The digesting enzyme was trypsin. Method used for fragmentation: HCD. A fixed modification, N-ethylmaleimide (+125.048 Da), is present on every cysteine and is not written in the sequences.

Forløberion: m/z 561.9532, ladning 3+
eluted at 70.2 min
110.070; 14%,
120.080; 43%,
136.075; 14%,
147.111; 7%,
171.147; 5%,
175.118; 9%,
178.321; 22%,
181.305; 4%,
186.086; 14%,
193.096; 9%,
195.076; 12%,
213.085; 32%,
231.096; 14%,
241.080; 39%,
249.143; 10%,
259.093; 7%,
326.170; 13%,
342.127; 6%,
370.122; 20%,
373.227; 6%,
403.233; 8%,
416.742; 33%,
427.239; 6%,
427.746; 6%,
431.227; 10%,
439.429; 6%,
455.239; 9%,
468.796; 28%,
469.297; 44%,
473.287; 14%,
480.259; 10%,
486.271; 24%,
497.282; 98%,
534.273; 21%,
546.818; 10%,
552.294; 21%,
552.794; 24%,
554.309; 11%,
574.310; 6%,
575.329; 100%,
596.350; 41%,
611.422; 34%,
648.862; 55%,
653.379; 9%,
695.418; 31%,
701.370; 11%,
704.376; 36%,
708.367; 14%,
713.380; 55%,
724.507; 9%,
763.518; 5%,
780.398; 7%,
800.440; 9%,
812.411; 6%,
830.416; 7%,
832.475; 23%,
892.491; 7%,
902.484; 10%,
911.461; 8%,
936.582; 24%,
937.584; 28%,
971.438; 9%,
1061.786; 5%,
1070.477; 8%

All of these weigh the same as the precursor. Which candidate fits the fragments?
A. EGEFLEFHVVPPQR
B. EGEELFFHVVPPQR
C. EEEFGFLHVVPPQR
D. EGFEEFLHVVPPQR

C, peptide EEEFGFLHVVPPQR.

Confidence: 99%
Identified fragments:
imm(H): 110.070
imm(F): 120.080
y1: 175.118
a2: 231.096
b2-H2O: 241.080
y4(2+): 249.143
b2: 259.093
b3-H2O: 370.122
y7(2+): 416.742
GFLH internal: 455.239
y8(2+): 473.287
y4-NH3: 480.259
y4: 497.282
y9(2+): 546.818
y10(2+): 575.329
y5: 596.350
y11(2+): 648.862
y6: 695.418
y12-H2O(2+): 704.376
y12(2+): 713.380
y7: 832.475